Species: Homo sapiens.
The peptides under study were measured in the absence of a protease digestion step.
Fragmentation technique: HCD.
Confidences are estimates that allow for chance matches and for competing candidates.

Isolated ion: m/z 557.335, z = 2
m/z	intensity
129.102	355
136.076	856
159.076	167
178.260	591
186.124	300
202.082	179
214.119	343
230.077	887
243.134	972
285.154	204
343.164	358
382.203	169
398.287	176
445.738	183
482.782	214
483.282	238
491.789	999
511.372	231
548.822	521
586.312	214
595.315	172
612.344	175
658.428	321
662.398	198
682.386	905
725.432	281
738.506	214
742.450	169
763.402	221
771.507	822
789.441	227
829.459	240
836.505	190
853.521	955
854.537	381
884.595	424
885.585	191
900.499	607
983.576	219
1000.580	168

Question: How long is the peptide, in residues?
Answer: The peptide is 9 residues long.

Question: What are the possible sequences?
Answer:
  DNLLRLKEL	0.99

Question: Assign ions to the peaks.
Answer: 658.43 (y5+), 771.51 (y6+), 884.60 (y7+), 230.08 (b2+), 343.16 (b3+), 612.34 (b5+), 725.43 (b6+), 853.52 (b7+), 491.79 (b8++), 243.13 (y2-H2O+), 595.32 (b5-NH3+), 836.51 (b7-NH3+), 482.78 (b8-H2O++), 483.28 (b8-NH3++), 202.08 (a2+), 548.82 (precursor-NH3++), 398.29 (internal RLK), 511.37 (internal LRLK)

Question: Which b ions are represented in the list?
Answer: b2, b3, b5, b6, b7 and b8.

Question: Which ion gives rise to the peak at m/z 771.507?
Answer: The ion observed at m/z 771.507 is y6+. It represents the last 6 residues (LRLKEL), charge 1+.